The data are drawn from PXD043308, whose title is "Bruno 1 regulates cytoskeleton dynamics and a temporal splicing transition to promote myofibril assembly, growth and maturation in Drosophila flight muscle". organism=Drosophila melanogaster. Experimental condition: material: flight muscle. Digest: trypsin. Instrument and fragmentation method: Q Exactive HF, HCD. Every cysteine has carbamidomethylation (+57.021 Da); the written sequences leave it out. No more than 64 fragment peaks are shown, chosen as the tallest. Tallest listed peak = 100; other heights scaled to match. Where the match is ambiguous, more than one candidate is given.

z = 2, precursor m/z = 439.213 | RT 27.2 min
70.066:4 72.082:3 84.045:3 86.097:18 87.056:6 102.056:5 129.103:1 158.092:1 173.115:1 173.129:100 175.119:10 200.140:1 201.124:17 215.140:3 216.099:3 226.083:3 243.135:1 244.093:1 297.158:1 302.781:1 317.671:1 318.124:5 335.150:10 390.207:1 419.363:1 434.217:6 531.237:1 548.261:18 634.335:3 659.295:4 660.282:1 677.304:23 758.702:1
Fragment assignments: 175.119 = y1 +R, 335.150 = y2 +C, 434.217 = y3 +V, 548.261 = y4 +N, 677.304 = y5 +E, 201.124 = b2 +SL, 158.092 = y1-NH3, 318.124 = y2-NH3, 531.237 = y4-NH3, 659.295 = y5-H2O, 660.282 = y5-NH3, 173.129 = a2, 215.140 = internal-LE-CO, 216.099 = internal-EN-CO, 226.083 = internal-EN-H2O, 243.135 = internal-LE, 244.093 = internal-EN, 72.082 = imm. V, 84.045 = imm. E-H2O, 86.097 = imm. L/I, 87.056 = imm. N, 102.056 = imm. E
Sequence: SLENVCR - 0.99
Matched intensity: 93%
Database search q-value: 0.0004
Protein: Small ribosomal subunit protein uS10 (RpS20, P55828)
Residues: 33-39
Measured neutral mass: 876.411 Da
Order not shown by the fragments: S1-L2